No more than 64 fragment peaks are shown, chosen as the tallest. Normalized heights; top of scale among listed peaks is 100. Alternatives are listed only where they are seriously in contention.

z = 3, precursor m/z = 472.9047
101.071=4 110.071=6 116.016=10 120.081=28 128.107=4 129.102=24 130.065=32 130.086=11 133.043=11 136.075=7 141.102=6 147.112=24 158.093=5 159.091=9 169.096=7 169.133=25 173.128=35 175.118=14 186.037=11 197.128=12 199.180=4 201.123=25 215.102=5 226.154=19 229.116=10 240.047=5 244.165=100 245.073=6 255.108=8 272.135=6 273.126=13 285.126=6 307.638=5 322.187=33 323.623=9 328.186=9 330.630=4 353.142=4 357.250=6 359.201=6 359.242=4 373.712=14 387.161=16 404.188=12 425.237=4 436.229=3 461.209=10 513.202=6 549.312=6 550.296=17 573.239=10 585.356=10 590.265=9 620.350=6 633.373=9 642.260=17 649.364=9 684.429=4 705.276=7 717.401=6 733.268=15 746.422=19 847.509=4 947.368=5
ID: DRDWC(cam)VDLIPK, very high, 99%
Elemental formula: C62H97N17O19S; Bonds covered: 9 of 10; Source protein: Rab GDP dissociation inhibitor (DASC09_040620, A0AAV5QQ44)
Fragment annotation:
m/z 129.102: y1-18
m/z 130.086: y1-17
m/z 133.043: immonium C(cam)
m/z 147.112: y1
m/z 159.091: immonium W
m/z 226.154: y2-18
m/z 244.165: y2
m/z 255.108: b2-17
m/z 272.135: b2
m/z 328.186: internal-VDL
m/z 357.250: y3
m/z 387.161: b3
m/z 573.239: b4
m/z 585.356: y5
m/z 684.429: y6
m/z 705.276: a5
m/z 733.268: b5
m/z 947.368: b7

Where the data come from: Digest: trypsin. The peptide ions were fragmented by HCD; the mass spectrometer was Q Exactive.